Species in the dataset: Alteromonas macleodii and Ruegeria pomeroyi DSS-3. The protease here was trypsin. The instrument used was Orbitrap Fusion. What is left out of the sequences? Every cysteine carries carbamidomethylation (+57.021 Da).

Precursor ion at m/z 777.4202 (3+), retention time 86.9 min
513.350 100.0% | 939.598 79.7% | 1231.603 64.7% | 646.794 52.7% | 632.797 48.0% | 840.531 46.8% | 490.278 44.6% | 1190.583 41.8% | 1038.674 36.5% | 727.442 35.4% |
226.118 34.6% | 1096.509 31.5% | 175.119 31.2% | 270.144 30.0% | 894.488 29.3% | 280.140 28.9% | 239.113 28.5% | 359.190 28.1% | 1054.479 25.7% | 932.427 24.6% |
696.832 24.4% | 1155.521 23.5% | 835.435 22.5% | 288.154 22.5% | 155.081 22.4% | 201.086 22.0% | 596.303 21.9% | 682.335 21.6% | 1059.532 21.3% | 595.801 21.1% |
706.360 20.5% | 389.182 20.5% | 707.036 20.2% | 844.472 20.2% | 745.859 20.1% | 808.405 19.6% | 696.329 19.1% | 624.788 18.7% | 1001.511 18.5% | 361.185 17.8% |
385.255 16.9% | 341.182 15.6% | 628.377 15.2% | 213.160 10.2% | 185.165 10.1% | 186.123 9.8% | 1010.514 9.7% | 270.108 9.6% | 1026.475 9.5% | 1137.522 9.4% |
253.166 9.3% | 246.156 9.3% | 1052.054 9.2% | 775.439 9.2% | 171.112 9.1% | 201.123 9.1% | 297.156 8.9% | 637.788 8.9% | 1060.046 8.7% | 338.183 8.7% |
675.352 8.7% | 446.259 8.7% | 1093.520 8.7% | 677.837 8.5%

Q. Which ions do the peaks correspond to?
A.
internal VTH: 338.183
y4: 513.350
y5: 628.377
b13-H2O++: 637.788
b13++: 646.794
b14++: 696.329
b14++ isotope: 696.832
y6: 727.442
b15++: 745.859
y14++: 775.439
y7: 840.531
y16++: 894.488
y8: 939.598
y9: 1038.674
y19++: 1052.054
b11: 1054.479
b12-H2O: 1137.522
b12: 1155.521

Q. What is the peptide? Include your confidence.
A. GGLDTVTHGTDTHVVLVDLRPK, probability 0.99

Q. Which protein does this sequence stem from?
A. Serine hydroxymethyltransferase (glyA1, Q5LPA8, Ruegeria pomeroyi), residues 311 to 332.

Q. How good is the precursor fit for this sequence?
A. Using the theoretical m/z of 777.4203, one obtains an error of -0.1 ppm.

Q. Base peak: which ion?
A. The ion observed at m/z 513.350 is y4. It represents the last 4 residues (LRPK), charge 1+.

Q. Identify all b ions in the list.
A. b11, b12, b13, b14 and b15.